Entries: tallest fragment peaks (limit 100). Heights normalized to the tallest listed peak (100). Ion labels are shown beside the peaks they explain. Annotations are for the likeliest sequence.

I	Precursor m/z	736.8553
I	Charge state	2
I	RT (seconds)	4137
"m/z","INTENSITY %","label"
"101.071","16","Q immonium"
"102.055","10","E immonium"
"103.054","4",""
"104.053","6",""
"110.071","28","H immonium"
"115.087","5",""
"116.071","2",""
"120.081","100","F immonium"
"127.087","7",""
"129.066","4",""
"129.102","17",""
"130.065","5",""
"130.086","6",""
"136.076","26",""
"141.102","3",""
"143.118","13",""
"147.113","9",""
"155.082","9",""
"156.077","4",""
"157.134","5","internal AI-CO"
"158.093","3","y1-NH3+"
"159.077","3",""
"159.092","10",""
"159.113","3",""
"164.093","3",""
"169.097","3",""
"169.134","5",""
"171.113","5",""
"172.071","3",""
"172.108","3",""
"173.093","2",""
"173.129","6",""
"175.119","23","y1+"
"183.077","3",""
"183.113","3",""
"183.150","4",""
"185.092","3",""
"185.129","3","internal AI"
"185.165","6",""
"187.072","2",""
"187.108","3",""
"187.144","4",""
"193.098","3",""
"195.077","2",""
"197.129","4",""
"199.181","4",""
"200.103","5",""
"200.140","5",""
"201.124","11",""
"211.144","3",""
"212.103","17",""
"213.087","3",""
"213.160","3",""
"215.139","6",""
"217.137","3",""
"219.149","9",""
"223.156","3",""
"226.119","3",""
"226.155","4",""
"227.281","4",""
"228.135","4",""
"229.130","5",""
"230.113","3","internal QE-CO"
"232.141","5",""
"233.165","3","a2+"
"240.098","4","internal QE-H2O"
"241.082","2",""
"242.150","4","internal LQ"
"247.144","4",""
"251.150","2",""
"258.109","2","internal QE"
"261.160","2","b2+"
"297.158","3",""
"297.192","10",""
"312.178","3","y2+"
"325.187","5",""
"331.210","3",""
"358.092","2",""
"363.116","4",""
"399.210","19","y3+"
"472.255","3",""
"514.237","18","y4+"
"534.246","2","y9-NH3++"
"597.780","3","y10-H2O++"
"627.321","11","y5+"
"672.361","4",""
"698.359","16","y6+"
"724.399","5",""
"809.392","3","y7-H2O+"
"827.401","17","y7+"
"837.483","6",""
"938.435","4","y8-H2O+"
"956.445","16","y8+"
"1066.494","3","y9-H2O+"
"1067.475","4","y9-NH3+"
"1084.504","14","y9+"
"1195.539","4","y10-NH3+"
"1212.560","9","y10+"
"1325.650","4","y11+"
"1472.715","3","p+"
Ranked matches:
1. FLQQEEAIDSHR [highly likely, 90%]
Calculated monoisotopic mass: 1471.7056 Da; Intensity explained: 50%; Stretches of unproven order: none

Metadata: The proteins had been digested by trypsin. The data were collected using HCD fragmentation.